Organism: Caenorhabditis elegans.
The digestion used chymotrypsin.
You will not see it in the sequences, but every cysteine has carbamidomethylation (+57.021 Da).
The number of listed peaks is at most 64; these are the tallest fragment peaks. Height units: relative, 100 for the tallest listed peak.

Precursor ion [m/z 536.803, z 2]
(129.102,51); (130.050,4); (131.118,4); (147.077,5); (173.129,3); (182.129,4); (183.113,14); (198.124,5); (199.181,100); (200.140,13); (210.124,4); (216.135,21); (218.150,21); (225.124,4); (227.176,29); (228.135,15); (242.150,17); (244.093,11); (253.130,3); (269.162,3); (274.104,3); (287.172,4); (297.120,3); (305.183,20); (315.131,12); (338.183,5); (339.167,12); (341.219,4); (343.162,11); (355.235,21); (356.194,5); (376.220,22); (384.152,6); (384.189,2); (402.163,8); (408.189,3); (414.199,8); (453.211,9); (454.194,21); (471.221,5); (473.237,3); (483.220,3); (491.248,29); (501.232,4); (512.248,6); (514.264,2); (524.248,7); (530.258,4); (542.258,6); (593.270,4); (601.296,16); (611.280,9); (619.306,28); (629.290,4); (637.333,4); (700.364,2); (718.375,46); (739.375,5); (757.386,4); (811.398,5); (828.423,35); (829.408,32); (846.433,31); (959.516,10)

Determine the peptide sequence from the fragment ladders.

The 2+ precursor at m/z 536.803 corresponds to a neutral mass of 1071.591 Da.

y series, reading in from the C-terminus, initial value water plus a proton (19.018):
y2 218.150: +199.132 = a gap that could be A + K
y3 305.183: +87.033 = S
y4 376.220: +71.037 = A
y5 491.248: +115.028 = D
y6 619.306: +128.058 = Q
y7 718.375: +99.069 = V
y8 846.433: +128.058 = Q
y9 959.516: +113.083 = L/I
How far from the last y ion to MH+? 113.08 = L/I

Series: b; read from: N-terminus; start: a proton (1.007):
b2 227.176: +226.169 = a mass that would fit L/I + L/I
b3 355.235: +128.059 = Q

The steps fix LLQVQDAS[gap 199.132], where a mass stands for residues that they leave open. Leu and Ile weigh the same, so both are written L.

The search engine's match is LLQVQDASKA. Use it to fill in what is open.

199.132 = KA (calculated 199.132)
Peptide mass: 1071.592 Da (calculated).

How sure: secure
Matched peaks: {"internal SK-18": 198.124, "a2": 199.181, "y2-18": 200.140, "internal SK": 216.135, "y2": 218.150, "b2": 227.176, "internal QV": 228.135, "internal LQ": 242.150, "internal QD": 244.093, "internal DAS": 274.104, "y3-18": 287.172, "y3": 305.183, "internal QDA": 315.131, "internal LQV": 341.219, "internal VQD": 343.162, "b3": 355.235, "internal QVQ": 356.194, "y4": 376.220, "internal QDAS": 402.163, "internal VQDA": 414.199, "internal QVQD": 471.221, "y5-18": 473.237, "y5": 491.248, "y6-18": 601.296, "y6": 619.306, "y7-18": 700.364, "y7": 718.375, "y8-18": 828.423, "y8-17": 829.408, "y8": 846.433, "y9": 959.516}